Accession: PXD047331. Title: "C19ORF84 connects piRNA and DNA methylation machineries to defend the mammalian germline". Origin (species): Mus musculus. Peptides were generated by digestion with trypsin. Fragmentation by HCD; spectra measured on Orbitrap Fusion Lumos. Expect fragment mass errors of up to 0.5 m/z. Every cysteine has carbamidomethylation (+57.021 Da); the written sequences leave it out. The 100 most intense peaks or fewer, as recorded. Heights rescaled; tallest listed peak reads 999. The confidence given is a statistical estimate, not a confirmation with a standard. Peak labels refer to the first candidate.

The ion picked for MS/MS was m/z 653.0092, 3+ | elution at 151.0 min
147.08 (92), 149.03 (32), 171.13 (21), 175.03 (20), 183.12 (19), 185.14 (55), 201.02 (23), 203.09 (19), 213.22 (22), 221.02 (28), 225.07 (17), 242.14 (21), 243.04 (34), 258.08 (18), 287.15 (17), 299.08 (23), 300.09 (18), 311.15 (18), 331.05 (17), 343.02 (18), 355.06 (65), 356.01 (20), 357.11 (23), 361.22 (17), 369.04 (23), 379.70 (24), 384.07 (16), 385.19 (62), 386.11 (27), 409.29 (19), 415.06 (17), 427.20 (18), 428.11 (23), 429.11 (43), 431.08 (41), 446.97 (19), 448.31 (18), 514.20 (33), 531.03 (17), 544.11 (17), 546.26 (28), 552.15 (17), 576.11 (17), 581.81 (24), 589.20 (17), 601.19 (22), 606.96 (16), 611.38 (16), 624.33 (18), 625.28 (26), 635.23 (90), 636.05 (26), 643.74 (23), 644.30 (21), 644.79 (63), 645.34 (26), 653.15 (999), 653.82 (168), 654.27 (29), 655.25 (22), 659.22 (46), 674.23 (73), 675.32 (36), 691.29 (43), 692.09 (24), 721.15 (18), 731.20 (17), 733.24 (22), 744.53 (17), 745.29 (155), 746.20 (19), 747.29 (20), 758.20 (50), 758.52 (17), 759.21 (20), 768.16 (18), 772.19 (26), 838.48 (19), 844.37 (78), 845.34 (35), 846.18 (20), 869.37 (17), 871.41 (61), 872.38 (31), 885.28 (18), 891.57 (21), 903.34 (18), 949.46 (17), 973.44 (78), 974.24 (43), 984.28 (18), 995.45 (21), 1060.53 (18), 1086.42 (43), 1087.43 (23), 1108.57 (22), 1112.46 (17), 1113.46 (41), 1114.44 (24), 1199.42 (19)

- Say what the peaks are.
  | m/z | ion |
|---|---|
| 175.03 | y(1) +R |
| 385.19 | y(3) +PI |
| 514.20 | y(4) +E |
| 674.23 | y(5) +C |
| 745.29 | y(6) +A |
| 844.37 | y(7) +V |
| 973.44 | y(8) +E |
| 1086.42 | y(9) +L |
| 659.22 | b(6) |
| 758.20 | b(7) +V |
| 871.41 | b(8) +I |
| 1113.46 | b(10) +LE |
| 606.96 | b(11)^2 +V |
| 185.14 | a(2) |
| 675.32 | y(5) iso1 |
| 746.20 | y(6) iso1 |
| 845.34 | y(7) iso1 |
| 872.38 | b(8) iso1 |
| 1087.43 | y(9) iso1 |
| 1114.44 | b(10) iso1 |

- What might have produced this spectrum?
  VLDPSM[+15.9949]VILEVACEPIR (near certain)

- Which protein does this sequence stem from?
  Anaphase-promoting complex subunit 2 (Anapc2, Q8BZQ7), residues 424 to 440.